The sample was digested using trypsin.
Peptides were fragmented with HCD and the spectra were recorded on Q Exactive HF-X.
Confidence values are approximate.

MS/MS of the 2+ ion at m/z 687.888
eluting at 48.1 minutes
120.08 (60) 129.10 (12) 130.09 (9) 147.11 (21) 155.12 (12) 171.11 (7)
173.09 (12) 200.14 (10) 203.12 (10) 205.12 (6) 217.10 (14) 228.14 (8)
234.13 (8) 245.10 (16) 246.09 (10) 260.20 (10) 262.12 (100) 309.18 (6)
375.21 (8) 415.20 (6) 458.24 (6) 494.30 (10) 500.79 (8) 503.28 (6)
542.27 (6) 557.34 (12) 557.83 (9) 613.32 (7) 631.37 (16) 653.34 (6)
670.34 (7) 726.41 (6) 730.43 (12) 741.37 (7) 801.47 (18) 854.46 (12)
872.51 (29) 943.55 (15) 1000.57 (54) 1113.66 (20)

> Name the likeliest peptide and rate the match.
1) FNLGAAAVHYAIK [high]

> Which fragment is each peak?
immonium F 120.08, y1-H2O 129.10, y1-NH3 130.09, y1 147.11, internal-LG 171.11, internal-NL-CO 200.14, internal-NL 228.14, a2 234.13, b2-NH3 245.10, y2 260.20, b2 262.12, b3 375.21, b4-NH3 415.20, y4 494.30, y10++ 500.79, y5 631.37, b8-H2O 726.41, y6 730.43, y7 801.47, y8 872.51, y9 943.55, y10 1000.57, y11 1113.66

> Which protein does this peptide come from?
Demethylmenaquinone methyltransferase (ubiE, A0AB35FW76, Leuconostoc gelidum), residues 224 to 236; it is shared, with other genes numbering 1.